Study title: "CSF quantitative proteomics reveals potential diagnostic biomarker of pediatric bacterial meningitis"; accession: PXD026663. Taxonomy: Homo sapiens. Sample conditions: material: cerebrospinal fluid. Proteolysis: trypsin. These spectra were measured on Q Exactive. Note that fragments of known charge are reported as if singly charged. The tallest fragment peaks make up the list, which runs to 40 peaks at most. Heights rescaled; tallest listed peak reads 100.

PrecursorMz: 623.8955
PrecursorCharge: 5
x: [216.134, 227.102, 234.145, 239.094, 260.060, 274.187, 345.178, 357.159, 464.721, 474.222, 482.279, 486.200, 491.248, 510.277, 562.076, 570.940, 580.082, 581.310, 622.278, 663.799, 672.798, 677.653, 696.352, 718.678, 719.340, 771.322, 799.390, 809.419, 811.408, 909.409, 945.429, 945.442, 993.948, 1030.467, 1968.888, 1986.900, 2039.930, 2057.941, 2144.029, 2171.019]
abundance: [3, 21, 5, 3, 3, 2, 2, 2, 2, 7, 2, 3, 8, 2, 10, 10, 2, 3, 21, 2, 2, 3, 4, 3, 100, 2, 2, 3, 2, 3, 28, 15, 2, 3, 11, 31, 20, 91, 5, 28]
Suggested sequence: EDSKEAEKSGEATDGARPQALPEPMQESK
Match confidence: probable, 90%
Modifications: none
Theoretical neutral mass: 3114.4412 Da
Precursor error: -0.0 ppm
Cleavages seen: 7 of 28
Measured neutral mass: 3114.441 Da
Order taken from the database: E1-Q19, P22-E23, Q26-E27, S28-K29
Peaks accounted for: 216.134 [y2-H2O], 227.102 [PE internal], 234.145 [y2], 345.178 [y3-H2O], 357.159 [PMQ internal], 474.222 [y4-NH3], 486.200 [EPMQ internal], 491.248 [y4], 622.278 [y5], 672.798 [b13-H2O++], 719.340 [y6], 771.322 [b7-H2O], 811.408 [y15-NH3++], 945.429 [y8], 993.948 [b19++], 1968.888 [b19-H2O], 1986.900 [b19], 2039.930 [b20-H2O], 2057.941 [b20], 2171.019 [b21]